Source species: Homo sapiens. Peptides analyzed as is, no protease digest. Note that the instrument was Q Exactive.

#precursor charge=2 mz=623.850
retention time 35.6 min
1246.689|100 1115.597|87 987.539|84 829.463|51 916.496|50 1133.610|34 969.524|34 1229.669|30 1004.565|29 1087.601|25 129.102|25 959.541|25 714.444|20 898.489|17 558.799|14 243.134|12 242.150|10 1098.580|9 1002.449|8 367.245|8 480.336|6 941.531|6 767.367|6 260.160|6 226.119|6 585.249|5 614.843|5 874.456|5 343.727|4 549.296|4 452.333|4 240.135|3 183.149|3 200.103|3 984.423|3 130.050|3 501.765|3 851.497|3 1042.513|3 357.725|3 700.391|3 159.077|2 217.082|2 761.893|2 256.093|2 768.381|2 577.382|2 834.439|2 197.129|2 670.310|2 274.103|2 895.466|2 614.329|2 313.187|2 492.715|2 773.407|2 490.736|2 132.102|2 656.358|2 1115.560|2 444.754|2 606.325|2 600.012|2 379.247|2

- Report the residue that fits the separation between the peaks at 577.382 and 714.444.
  The interval measures 137.062 and matches histidine (H), residue mass 137.059.

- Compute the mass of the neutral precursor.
  1245.685 Da, the result of (m/z minus 1.00728) times 2.

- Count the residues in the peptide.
  Number of residues: 11.

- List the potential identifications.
  LPRLPHDSAQL
Estimated probability: 0.99

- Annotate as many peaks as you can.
  y1 (132.102) | internal SA (159.077) | a2 (183.149) | internal AQ (200.103) | y2-18 (242.150) | y2-17 (243.134) | internal DSA-18 (256.093) | y2 (260.160) | internal DSA (274.103) | y3-18 (313.187) | b6^2 (357.725) | b3 (367.245) | a4 (452.333) | b4 (480.336) | b10-18^2 (549.296) | y10-17^2 (558.799) | b5 (577.382) | precursor-18^2 (614.843) | y6 (670.310) | b6 (714.444) | y7 (767.367) | b7 (829.463) | b8-18 (898.489) | b8 (916.496) | a9 (959.541) | b9-18 (969.524) | b9 (987.539) | a10 (1087.601) | b10-17 (1098.580) | b10 (1115.597) | y10 (1133.610) | precursor (1246.689)

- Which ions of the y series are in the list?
  y1, y2, y6, y7 and y10.

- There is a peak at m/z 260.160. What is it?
  m/z 260.160 is labelled y2, which refers to the last 2 residues (QL), charge 1+.